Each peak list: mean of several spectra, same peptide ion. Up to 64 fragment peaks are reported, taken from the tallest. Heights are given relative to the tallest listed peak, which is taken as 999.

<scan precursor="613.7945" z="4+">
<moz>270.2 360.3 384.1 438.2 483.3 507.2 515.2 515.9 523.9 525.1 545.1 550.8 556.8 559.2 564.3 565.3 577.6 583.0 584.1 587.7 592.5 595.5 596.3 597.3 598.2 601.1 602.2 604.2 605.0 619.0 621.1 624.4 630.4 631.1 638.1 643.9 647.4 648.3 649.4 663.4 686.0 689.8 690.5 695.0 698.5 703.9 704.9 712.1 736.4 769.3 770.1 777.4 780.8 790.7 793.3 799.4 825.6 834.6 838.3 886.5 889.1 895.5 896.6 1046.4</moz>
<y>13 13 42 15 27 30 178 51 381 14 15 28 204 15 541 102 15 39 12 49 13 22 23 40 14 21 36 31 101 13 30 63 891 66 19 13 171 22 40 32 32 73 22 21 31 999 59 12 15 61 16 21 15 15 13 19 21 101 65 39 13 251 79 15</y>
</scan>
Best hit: SVEMHHESLDAGLPGDNVGFNVK
Est. probability: 0.99
Close rivals: none close
Molecular formula: C105H162N30O36S | Theoretical neutral mass: 2451.1489 Da | Bond coverage: 6 of 22
Marked peaks: y_4 at 507.2 | y_10++ at 523.9 | y_5 at 564.3 | y_5 isotope at 565.3 | b_18+++ at 630.4 | b_12++ at 647.4 | y_6 at 663.4 | b_13++ at 703.9 | y_7 at 777.4 | b_16++ at 838.3 | b_17++ at 895.5

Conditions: Sample: Schizosaccharomyces pombe. The method of fragmentation was CID. Expect fragment mass errors of up to 0.5 m/z.